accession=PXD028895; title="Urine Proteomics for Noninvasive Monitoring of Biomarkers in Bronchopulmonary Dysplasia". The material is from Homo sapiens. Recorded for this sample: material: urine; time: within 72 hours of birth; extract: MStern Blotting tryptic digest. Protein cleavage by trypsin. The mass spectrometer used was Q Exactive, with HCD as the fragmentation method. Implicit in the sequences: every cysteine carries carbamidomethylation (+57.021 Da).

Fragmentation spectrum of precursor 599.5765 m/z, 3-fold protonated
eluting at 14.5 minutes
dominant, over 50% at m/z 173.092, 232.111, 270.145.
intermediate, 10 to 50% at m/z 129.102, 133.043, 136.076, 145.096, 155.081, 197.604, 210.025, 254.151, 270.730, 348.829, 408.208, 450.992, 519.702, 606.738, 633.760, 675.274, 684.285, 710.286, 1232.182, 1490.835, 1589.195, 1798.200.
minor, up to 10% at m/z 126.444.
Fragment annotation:
- C(cam) immonium, 133.043
- a2, 145.096
- b2-H2O, 155.081
- b2, 173.092
- b3-H2O, 254.151
- y3, 270.145
- b9++, 519.702
- b11++, 633.760
- b12-H2O++, 675.274
- b12++, 684.285
Assignment: ATVCDCHGHVETCPGP
Estimated confidence: good, 90%
Other contenders: n/a
Theoretical neutral mass: 1795.7076 Da
Mass error: +0.0 ppm
Matched intensity: 52%
Species: Homo sapiens
Cleavage: one end was not made by the enzyme
Order not shown by the fragments: A1-T2, V3-H9, V10-E11, P14-P16